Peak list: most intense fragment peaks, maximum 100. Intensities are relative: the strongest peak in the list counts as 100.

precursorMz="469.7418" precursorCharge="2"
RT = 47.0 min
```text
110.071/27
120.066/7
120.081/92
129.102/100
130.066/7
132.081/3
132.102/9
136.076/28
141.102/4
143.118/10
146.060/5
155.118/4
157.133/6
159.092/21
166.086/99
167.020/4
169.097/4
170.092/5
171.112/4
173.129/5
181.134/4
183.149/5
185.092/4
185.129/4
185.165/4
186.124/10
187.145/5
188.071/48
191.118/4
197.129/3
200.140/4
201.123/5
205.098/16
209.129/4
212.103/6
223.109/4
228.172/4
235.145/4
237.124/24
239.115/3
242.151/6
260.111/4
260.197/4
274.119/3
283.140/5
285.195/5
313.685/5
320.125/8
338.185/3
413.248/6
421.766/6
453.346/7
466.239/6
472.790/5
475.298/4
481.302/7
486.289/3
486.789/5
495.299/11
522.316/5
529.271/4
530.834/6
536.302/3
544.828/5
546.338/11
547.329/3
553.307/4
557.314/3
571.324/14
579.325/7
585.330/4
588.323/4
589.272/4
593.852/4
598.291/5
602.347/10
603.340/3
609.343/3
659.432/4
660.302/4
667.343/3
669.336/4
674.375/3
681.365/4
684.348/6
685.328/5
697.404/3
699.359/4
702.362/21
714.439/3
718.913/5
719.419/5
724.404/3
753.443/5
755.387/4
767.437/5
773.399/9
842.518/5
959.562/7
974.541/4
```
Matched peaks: 166.09 [y1 +F], 237.12 [y2 +A], 413.25 [b4], 571.32 [b6 +TG], 702.36 [b7 +M], 773.40 [b8 +A], 283.14 [b3-NH3], 553.31 [b6-H2O], 684.35 [b7-H2O], 685.33 [b7-NH3], 755.39 [b8-H2O], 120.08 [F immonium]
Proposed sequence: NGKLTGMAF - 0.98
PTMs: none | Error: -0.1 ppm | Explained intensity: 31% | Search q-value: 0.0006 | Neutral mass: 937.469 Da

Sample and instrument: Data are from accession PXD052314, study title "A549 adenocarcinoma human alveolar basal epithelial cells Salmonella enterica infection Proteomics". Species in the dataset: Escherichia coli and Homo sapiens. The sample: strain: A549; material: cells. No protease was used to prepare these peptides. Spectra were acquired by HCD fragmentation; the instrument was Orbitrap Exploris 480.